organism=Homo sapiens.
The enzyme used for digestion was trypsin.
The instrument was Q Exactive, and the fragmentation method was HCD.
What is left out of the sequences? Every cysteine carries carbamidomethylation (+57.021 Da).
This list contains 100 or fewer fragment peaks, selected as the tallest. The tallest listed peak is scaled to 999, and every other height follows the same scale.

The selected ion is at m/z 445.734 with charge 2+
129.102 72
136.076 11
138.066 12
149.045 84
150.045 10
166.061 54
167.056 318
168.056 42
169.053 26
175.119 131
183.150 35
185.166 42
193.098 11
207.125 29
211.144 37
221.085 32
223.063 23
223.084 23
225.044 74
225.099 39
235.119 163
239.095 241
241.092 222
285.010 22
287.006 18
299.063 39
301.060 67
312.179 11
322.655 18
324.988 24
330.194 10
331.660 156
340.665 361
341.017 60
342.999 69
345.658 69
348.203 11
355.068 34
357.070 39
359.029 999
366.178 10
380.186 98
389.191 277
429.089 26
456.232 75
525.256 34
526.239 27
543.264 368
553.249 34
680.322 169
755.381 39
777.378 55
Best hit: IPHSGSHR, probability 0.99
Mods: none
Chemical formula: C37H59N15O11
Explained intensity: 37%
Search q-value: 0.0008
Stretches of unproven order: G5-S6
What each peak is: y1 +R at 175.119; y2 +H at 312.179; y4 +GS at 456.232; y5 +S at 543.264; y6 +H at 680.322; y6++ at 340.665; y7 +P at 777.378; y7++ at 389.191; b2 +IP at 211.144; b3 +H at 348.203; y5-H2O at 525.256; y5-NH3 at 526.239; y6-H2O++ at 331.660; y7-H2O++ at 380.186; b3-H2O at 330.194; a2 at 183.150